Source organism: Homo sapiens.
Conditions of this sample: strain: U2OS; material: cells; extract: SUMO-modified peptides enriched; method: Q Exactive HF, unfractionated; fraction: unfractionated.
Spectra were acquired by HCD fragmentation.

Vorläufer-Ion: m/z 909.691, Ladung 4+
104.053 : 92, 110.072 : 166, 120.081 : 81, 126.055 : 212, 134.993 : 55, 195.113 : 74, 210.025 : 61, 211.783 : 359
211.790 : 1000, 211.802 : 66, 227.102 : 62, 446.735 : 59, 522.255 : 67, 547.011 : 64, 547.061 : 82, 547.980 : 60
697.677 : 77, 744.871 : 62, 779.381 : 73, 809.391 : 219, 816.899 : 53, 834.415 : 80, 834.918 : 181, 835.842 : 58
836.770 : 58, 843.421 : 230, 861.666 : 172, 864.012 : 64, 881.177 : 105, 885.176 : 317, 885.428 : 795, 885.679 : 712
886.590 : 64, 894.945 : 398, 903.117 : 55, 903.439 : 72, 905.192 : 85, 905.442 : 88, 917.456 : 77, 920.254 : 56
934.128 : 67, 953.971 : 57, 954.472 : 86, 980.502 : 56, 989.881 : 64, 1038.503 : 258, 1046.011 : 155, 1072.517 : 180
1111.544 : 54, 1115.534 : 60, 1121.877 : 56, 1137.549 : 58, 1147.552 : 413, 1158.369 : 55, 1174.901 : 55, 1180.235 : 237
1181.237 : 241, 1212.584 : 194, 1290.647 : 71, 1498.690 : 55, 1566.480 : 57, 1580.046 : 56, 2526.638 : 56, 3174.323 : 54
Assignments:
905.442,y15^2
953.971,y16^2 +P
1046.011,y18^2 +PS
697.677,y18^3
934.128,y25^3
1038.503,y28^3 +PSE
1147.552,y31^3 +PET
885.176,y32^4 +P
195.113,b2 +PP
522.255,b5 +PET
905.192,precursor-NH3^4
120.081,immonium F
885.428,y32^4 13C
885.679,y32^4 13C2
954.472,y16^2 13C
Possible peptides:
- PPPETPSEGRQPSPSPSPTERAPASEEEFQFLR at M+1 | 0.60
Measured neutral mass: 3634.735 Da (M+1 peak)